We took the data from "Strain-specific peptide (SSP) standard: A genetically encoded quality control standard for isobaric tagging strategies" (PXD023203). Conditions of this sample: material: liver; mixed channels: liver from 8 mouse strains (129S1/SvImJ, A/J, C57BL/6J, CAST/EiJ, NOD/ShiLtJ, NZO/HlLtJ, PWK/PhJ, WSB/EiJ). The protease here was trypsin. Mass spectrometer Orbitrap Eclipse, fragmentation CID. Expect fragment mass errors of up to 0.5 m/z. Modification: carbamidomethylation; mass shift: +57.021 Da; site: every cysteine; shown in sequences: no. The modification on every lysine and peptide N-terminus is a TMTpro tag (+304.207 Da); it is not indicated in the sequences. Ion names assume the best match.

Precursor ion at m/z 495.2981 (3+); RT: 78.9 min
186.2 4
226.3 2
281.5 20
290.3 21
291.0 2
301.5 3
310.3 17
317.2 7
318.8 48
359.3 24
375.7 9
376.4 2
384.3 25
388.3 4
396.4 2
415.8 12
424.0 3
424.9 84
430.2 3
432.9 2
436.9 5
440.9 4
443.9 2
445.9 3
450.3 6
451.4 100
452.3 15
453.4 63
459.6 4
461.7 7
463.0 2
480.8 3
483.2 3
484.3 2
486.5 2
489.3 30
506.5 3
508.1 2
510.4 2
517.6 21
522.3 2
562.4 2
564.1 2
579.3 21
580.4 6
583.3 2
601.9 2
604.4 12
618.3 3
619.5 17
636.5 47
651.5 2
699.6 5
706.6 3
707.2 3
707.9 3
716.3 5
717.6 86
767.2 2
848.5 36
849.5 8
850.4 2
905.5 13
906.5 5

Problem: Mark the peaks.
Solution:
* 451.4 = y1
* 717.6 = b4
* 424.9 = b5++
* 453.4 = b6++
* 318.8 = y3++
* 636.5 = y3
* 848.5 = b5
* 489.3 = precursor-H2O+++
* 384.3 = y4++
* 359.3 = b4++
* 290.3 = y2++
* 579.3 = y2
* 517.6 = b7++
* 452.3 = y1 iso1
* 905.5 = b6
* 604.4 = b3
* 415.8 = b5-H2O++
* 375.7 = y4-NH3++ or y4-H2O++
* 849.5 = b5 iso1
* 580.4 = y2 iso1
* 906.5 = b6 iso1
* 440.9 = y5++
* 562.4 = y2-NH3

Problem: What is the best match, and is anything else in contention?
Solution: VAELMGQK 99%

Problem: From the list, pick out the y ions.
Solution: y1, y2, y3, y4 and y5.

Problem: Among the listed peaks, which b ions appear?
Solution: b3, b4, b5, b6 and b7.

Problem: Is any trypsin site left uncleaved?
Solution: None.

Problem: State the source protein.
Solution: Dihydropyrimidine dehydrogenase [NADP(+)] (Dpyd, Q8CHR6), residues 868 to 875.